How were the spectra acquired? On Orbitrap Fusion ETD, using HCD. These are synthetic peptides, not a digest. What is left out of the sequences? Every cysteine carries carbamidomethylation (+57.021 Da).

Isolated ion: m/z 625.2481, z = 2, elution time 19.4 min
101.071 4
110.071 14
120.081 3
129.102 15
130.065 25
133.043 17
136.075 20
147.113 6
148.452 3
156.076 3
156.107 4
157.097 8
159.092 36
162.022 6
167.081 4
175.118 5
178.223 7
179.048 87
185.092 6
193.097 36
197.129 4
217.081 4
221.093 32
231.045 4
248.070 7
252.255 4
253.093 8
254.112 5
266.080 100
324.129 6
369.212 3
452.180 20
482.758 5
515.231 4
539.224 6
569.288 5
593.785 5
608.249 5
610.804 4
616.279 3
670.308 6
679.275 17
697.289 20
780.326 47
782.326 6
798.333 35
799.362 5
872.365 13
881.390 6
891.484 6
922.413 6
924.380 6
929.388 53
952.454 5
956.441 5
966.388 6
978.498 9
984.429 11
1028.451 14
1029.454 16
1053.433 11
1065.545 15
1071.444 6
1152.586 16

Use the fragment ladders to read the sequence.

Precursor: m/z 625.2481; charge: 2+; neutral mass: 1248.482 Da.

The b-ion series, read from the N-terminus, with a start of 1.007 (one proton):
b2 253.093: +252.086 = a mass that would fit D + H
b3 324.129: +71.036 = A
b4 452.180: +128.051 = Q
b5 539.224: +87.044 = S
b7 697.289: +158.065 = a mass that would fit A + S, or G + T
b8 798.333: +101.044 = T
b9 984.429: +186.096 = W
b10 1071.444: +87.015 = S
Delta (MH+ - H2O - last b): 160.03 = C(+57.02)

From these steps alone: [252.086]AQS[158.065]TWSC.

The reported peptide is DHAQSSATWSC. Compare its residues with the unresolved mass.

The gap of 252.086 is DH, calculated 252.086.
The gap of 158.065 is SA, calculated 158.069.
Whole peptide: calculated 1248.483 Da, measured 1248.482.

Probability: 0.99
Peak identities:
* 179.05 = y1
* 266.08 = y2
* 253.09 = b2
* 324.13 = b3
* 452.18 = b4
* 539.22 = b5
* 697.29 = b7
* 798.33 = b8
* 984.43 = b9
* 1071.44 = b10
* 248.07 = y2-18
* 608.25 = b6-18
* 679.28 = b7-18
* 780.33 = b8-18
* 966.39 = b9-18
* 1053.43 = b10-18
* 101.07 = Imm-Q
* 110.07 = Imm-H
* 133.04 = Imm-C(cam)
* 159.09 = Imm-W